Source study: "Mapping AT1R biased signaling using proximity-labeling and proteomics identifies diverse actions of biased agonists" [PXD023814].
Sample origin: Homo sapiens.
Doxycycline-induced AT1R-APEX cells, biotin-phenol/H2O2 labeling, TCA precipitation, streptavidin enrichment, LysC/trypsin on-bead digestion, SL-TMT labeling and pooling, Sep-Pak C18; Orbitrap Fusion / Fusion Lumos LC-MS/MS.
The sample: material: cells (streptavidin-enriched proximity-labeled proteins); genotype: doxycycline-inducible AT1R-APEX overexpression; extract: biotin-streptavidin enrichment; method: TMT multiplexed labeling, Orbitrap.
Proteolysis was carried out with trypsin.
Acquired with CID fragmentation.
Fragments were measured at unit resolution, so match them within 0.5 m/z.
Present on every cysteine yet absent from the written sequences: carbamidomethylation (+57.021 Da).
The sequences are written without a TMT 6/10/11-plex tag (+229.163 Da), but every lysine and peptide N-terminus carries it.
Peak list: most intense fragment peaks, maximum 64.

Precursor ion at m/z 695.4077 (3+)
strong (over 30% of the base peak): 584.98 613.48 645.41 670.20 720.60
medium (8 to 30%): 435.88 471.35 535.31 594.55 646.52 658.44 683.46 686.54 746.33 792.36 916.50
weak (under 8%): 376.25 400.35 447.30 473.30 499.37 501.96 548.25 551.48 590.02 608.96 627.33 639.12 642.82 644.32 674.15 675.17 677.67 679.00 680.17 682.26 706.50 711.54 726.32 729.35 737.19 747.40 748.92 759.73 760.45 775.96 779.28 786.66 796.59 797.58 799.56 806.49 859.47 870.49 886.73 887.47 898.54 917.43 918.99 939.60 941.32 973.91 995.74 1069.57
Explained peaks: 376.25 [y1], 548.25 [y3], 645.41 [y4], 746.33 [y5], 859.47 [y6], 916.50 [y7], 679.00 [y12++], 799.56 [b6], 870.49 [b7], 435.88 [b7++], 471.35 [b8++], 1069.57 [b9], 535.31 [b9++], 584.98 [b10++], 613.48 [b11++], 670.20 [b12++], 720.60 [b13++], 473.30 [y2-H2O], 898.54 [y7-H2O], 646.52 [y4 M+1], 747.40 [y5 M+1], 917.43 [y7 M+1]
First choice: LNVTAAAAQVGLTPGDK
Estimated probability: 99%
Modified residues: only the fixed ones | Chemical formula: C86[13C]8H160N22[15N]2O28 | Error: -1.5 ppm | Bond coverage: 11 of 16 | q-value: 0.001 | Protein's organism: Homo sapiens